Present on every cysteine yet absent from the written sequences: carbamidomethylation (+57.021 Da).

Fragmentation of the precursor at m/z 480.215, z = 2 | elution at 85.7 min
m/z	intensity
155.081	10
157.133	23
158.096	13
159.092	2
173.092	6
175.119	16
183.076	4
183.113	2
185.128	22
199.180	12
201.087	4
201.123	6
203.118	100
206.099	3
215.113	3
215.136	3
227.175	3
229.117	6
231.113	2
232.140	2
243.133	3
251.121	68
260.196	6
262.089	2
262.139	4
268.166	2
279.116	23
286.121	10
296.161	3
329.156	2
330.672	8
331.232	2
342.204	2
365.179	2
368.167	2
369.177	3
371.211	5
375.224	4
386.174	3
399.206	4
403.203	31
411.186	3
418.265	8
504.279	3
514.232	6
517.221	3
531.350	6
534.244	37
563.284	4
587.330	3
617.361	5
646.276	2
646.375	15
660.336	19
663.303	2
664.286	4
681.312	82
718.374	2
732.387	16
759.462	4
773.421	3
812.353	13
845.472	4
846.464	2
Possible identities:
  FMFMGNGR | 0.99
Modifications: none; Cleavages seen: 6 of 7; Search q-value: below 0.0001; Taxon: Ruegeria pomeroyi; Neutral mass: 958.415 Da; Order taken from the database: G5-N6
Assigned peaks: 175.119 [y1] | 215.113 [y2-17] | 232.140 [y2] | 251.121 [a2] | 279.116 [b2] | 329.156 [y3-17] | 386.174 [y4-17] | 403.203 [y4] | 517.221 [y5-17] | 534.244 [y5] | 664.286 [y6-17] | 681.312 [y6] | 812.353 [y7]
Looks chimeric with: EALDLSALK/2 at m/z 480.27, with 201.087 [b2] | 260.196 [y2] | 331.232 [y3] | 418.265 [y4] | 531.350 [y5] | 646.375 [y6] | 759.462 [y7]

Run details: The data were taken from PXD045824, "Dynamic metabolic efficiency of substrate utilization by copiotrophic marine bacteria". Organisms in this study: Alteromonas macleodii and Ruegeria pomeroyi DSS-3. Sample details: strain: DSS-3; material: cells; medium: acetate. Enzyme used for proteolysis: trypsin. Spectrometer: Orbitrap Fusion.